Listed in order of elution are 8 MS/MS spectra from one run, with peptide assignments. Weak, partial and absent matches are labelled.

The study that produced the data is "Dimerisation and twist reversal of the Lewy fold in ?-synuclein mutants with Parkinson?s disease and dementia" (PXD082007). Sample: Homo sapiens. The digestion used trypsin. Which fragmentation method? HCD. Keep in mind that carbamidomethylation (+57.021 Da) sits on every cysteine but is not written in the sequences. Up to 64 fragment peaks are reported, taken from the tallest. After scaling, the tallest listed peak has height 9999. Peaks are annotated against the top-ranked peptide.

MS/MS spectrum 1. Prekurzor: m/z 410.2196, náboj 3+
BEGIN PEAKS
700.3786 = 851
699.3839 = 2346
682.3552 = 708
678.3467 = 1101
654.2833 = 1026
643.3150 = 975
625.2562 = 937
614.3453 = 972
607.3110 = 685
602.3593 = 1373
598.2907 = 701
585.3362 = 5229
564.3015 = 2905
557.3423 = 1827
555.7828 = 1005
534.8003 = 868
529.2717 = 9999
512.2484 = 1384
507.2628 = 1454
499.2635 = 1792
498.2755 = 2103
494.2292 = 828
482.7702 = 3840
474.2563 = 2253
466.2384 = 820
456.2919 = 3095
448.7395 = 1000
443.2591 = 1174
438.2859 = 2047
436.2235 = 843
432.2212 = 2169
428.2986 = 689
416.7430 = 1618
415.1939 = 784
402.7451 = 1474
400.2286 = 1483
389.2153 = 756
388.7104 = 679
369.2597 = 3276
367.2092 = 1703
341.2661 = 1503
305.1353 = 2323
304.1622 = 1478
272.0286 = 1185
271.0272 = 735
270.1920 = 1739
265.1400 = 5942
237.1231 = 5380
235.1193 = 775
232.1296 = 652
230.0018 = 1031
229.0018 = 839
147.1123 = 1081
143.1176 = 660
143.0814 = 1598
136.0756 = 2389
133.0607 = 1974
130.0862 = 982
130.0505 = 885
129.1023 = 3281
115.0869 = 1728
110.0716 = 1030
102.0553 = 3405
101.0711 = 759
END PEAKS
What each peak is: imm. H at 110.07, y1 at 133.06, imm. Y at 136.08, y2 at 232.13, a2 at 237.12, RDK internal at 400.23, y4 at 466.24, y8-NH3(2+) at 474.26, y8(2+) at 482.77, b8(2+) at 499.26, y9-NH3(2+) at 555.78, y9(2+) at 564.30
Likeliest peptide: TYVRDKPHVN
Confidence: 0.98
PTMs: none
Monoisotopic mass: 1227.6360 Da
Protein match: Elongation factor Tu, mitochondrial (TUFM, P49411)

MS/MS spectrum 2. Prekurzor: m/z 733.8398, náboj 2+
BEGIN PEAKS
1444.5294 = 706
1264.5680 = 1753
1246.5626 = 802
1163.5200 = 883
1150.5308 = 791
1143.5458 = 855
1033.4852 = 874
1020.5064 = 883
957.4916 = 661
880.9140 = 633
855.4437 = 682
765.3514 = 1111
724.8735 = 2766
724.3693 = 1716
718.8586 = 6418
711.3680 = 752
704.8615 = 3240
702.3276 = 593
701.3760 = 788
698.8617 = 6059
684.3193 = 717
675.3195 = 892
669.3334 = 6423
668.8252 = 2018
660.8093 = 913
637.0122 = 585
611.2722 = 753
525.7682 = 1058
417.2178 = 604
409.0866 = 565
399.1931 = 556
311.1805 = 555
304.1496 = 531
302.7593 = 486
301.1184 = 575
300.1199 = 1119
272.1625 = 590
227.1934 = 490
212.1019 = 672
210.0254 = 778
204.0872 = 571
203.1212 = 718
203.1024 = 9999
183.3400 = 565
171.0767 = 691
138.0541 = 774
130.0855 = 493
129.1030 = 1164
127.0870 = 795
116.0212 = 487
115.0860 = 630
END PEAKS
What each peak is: b2 at 203.10, b3-NH3 at 300.12, y3 at 304.15, b6-NH3 at 611.27, y7-H2O at 684.32, y7 at 702.33, b7 at 765.35, y11 at 1150.53, b11 at 1163.52, b12-H2O at 1246.56, b12 at 1264.57
Likeliest peptide: TTNPDVHPTEATPS
Confidence: 0.65

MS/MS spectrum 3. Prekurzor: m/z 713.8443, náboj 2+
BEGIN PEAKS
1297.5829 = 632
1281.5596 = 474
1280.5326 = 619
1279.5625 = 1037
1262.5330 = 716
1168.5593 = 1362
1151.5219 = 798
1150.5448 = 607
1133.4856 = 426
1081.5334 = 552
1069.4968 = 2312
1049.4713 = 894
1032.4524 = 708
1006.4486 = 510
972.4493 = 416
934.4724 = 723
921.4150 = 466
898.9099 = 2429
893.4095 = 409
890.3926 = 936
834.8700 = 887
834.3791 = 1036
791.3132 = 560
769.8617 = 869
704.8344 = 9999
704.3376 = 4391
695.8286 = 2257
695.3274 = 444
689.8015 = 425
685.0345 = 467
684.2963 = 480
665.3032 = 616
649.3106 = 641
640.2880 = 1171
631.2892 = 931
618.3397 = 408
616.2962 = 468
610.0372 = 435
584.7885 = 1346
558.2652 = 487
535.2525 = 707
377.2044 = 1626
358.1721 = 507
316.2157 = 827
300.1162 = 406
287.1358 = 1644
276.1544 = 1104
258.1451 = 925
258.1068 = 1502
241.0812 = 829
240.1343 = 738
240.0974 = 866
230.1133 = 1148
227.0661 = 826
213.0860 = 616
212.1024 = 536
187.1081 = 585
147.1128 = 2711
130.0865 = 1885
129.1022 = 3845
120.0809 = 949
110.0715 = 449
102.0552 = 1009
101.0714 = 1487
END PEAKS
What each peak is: a1 at 101.07, imm. E at 102.06, imm. F at 120.08, y1-H2O at 129.10, y1-NH3 at 130.09, y1 at 147.11, a2 at 230.11, b2-H2O at 240.10, b2-NH3 at 241.08, b2 at 258.11, y2-H2O at 258.15, y2 at 276.15, y3 at 377.20, y9(2+) at 584.79, y5 at 618.34, b10-H2O(2+) at 631.29, b10(2+) at 640.29, y10(2+) at 649.31, precursor-H2O(2+) at 704.34, precursor-NH3(2+) at 704.83, b6-NH3 at 791.31, b7 at 921.42, y7 at 934.47, b8-NH3 at 1032.45, b8 at 1049.47, y8 at 1081.53, b9-NH3 at 1133.49, b9 at 1150.54, y9-NH3 at 1151.52, y9 at 1168.56, b10-NH3 at 1262.53, b10 at 1279.56
Likeliest peptide: QESFCRLQTEK isolated at M+1
Confidence: 0.99
PTMs: only the fixed ones
Monoisotopic mass: 1424.6718 Da
Protein match: GRIP1-associated protein 1 (GRIPAP1, Q4V328)

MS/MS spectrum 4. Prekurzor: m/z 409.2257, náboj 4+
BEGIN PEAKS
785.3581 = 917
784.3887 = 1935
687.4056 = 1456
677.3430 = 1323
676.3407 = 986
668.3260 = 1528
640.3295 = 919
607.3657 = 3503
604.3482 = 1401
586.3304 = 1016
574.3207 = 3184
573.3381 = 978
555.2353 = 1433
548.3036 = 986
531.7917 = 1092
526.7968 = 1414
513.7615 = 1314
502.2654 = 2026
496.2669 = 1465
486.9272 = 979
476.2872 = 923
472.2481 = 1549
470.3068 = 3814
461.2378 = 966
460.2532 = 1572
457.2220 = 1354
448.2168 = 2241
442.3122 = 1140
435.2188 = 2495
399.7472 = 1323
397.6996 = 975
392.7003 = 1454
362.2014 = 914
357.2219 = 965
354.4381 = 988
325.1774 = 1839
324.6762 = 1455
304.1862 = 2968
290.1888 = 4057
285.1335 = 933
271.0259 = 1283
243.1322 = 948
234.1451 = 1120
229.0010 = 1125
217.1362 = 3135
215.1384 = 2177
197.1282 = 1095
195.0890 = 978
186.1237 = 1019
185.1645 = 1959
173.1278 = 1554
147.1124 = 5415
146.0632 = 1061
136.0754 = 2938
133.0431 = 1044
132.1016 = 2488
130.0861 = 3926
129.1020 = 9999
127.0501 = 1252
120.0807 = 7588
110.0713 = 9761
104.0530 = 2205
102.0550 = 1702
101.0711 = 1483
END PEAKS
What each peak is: imm. E at 102.06, imm. H at 110.07, y1-H2O at 129.10, y1-NH3 at 130.09, imm. Y at 136.08, y1 at 147.11, y2 at 234.15, y6(3+) at 243.13, b5(2+) at 304.19, b3 at 357.22, y7(2+) at 392.70, a4 at 442.31, y8-H2O(2+) at 448.22, y8(2+) at 457.22, y4-NH3 at 460.25, b4 at 470.31, b13(3+) at 496.27, y9(2+) at 513.76, b5 at 607.37, y5 at 640.33, y7 at 784.39
Likeliest peptide: SRIIHLEGSYRSSK isolated at M+1
Confidence: 0.99
PTMs: none
Monoisotopic mass: 1631.8744 Da
Protein match: Cingulin-like protein 1 (CGNL1, Q0VF96)

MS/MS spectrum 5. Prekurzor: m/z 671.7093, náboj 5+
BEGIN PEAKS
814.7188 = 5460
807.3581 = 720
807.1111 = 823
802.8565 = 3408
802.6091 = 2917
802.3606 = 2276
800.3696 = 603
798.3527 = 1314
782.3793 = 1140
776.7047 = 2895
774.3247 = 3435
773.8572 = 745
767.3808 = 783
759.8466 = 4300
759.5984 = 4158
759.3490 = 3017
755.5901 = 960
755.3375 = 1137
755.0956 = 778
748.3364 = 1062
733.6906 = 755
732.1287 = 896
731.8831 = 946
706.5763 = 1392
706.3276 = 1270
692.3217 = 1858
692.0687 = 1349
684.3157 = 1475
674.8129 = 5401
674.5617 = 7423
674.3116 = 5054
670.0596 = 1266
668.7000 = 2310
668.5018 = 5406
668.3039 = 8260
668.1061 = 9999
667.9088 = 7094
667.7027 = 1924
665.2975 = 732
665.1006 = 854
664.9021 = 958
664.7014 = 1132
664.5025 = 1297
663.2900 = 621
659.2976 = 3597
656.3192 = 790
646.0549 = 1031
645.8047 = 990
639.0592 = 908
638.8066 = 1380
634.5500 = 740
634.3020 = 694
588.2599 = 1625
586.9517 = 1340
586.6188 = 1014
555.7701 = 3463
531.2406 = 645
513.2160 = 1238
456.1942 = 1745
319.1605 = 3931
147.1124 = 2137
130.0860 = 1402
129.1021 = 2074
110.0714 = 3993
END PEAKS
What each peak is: imm. H at 110.07, y1-H2O at 129.10, y1-NH3 at 130.09, y1 at 147.11, y3 at 319.16, y9(2+) at 456.19, y10(2+) at 513.22, y5 at 531.24, b9(2+) at 555.77, b15(3+) at 586.62, b15(3+) isotope at 586.95, y6 at 588.26, y7 at 659.30, precursor-H2O(5+) at 667.70, precursor-NH3(5+) at 667.91, precursor-NH3(5+) isotope at 668.11, precursor-NH3(5+) 2nd isotope at 668.30, precursor-NH3(5+) 3rd isotope at 668.50, b12(2+) at 684.32, b20(3+) at 733.69, y22(3+) at 748.34, y8 at 774.32, b21(3+) at 776.70, y16(2+) at 798.35, b22(3+) at 814.72
Likeliest peptide: RYTMSRSLDGAEFSRPASVSENHDAGPDGDK isolated at M+2
Confidence: 0.85
PTMs: none
Monoisotopic mass: 3351.5174 Da
Protein match: Band 4.1-like protein 1 (EPB41L1, Q9H4G0)

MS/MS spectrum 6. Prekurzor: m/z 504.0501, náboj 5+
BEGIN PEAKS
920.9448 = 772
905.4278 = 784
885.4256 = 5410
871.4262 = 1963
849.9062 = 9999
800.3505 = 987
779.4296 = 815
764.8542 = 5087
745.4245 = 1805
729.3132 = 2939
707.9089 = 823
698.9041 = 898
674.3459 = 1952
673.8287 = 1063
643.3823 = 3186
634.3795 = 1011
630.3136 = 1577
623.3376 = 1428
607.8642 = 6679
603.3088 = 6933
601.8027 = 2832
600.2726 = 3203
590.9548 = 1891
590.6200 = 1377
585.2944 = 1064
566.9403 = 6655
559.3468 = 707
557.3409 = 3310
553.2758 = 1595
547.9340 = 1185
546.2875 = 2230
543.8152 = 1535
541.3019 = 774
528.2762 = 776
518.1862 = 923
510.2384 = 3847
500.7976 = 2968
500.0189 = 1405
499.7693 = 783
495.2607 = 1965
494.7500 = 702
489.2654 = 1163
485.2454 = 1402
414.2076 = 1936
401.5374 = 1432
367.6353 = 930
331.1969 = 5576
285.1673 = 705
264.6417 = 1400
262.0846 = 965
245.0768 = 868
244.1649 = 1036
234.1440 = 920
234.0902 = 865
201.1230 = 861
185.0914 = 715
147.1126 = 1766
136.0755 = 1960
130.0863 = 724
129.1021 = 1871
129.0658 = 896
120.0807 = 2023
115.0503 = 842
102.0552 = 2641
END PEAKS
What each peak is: imm. E at 102.06, GG internal at 115.05, imm. F at 120.08, GA internal at 129.07, y1-H2O at 129.10, y1-NH3 at 130.09, y1 at 147.11, PS internal at 185.09, y2 at 234.14, y6-H2O(2+) at 264.64, y3 at 331.20, y5 at 489.27, b14(3+) at 510.24, y6-H2O at 528.28, y6 at 546.29, b15(3+) at 547.93, b16(3+) at 566.94, y7-H2O at 585.29, b17(3+) at 590.62, b17(3+) isotope at 590.95, y7 at 603.31, y8 at 674.35, b14(2+) at 764.85, b16(2+) at 849.91, b17(2+) at 885.43, b18(2+) at 920.94
Likeliest peptide: GTARFGHEGRTWGDLGAAAGGGTPSK isolated at M+2
Confidence: 0.90
PTMs: none
Monoisotopic mass: 2513.2160 Da
Protein match: cAMP-dependent protein kinase type II-beta regulatory subunit (PRKAR2B, P31323)

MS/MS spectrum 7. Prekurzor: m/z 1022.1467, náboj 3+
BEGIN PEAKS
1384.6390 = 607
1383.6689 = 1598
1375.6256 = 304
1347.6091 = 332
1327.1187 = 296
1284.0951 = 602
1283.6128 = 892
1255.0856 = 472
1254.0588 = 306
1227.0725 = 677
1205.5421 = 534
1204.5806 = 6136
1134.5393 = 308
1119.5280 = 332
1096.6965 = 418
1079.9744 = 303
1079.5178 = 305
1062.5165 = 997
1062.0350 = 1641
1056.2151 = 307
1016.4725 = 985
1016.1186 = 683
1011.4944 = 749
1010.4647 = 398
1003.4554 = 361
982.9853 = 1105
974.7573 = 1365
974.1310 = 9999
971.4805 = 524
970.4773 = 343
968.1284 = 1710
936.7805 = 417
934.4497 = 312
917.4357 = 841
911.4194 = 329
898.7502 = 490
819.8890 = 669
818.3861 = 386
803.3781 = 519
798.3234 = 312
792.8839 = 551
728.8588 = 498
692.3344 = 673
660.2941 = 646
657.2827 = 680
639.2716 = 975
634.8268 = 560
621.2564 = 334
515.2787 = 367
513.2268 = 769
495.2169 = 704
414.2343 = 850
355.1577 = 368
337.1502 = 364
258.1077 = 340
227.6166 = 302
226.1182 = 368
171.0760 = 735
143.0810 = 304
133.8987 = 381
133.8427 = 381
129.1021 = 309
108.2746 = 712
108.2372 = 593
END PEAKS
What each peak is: y1-H2O at 129.10, b3 at 258.11, SP[+15.9949]GP internal at 355.16, y4 at 414.23, P[+15.9949]GPSGT internal at 513.23, y5 at 515.28, y13(2+) at 634.83, b8-H2O at 639.27, b8 at 657.28, y15(2+) at 728.86, y16(2+) at 792.88, y19(2+) at 934.45, y20(2+) at 982.99, y21(2+) at 1011.49, precursor-H2O(3+) at 1016.12, precursor-NH3(3+) at 1016.47, y22(2+) at 1062.04, y23(2+) at 1119.53, y25(2+) at 1204.58, y26(2+) at 1255.09, y27(2+) at 1283.61, y28(2+) at 1327.12, y29(2+) at 1375.63
Likeliest peptide: GSP[+15.9949]GPSGTP[+15.9949]GDTGPP[+15.9949]GLQGMP[+15.9949]GERGIAGTP[+15.9949]GPK
Confidence: 0.35

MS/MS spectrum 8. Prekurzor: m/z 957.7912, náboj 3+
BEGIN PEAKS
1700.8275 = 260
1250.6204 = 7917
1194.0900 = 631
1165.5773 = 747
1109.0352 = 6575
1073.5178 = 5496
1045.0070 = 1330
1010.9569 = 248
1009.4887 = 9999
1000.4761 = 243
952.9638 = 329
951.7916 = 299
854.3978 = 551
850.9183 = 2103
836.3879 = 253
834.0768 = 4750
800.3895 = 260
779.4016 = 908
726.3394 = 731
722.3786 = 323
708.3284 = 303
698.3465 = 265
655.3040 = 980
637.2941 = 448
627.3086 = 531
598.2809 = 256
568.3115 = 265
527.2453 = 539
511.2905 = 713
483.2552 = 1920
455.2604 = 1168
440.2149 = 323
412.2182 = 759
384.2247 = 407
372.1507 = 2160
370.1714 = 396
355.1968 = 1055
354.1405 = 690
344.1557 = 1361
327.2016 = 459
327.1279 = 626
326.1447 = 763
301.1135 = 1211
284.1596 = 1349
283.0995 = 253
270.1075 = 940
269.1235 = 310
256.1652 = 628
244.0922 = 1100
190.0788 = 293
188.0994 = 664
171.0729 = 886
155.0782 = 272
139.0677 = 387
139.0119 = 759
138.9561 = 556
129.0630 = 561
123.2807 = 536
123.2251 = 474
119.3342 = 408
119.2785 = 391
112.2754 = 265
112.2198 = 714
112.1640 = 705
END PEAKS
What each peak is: no ion series assigned
Likeliest peptide: no confident match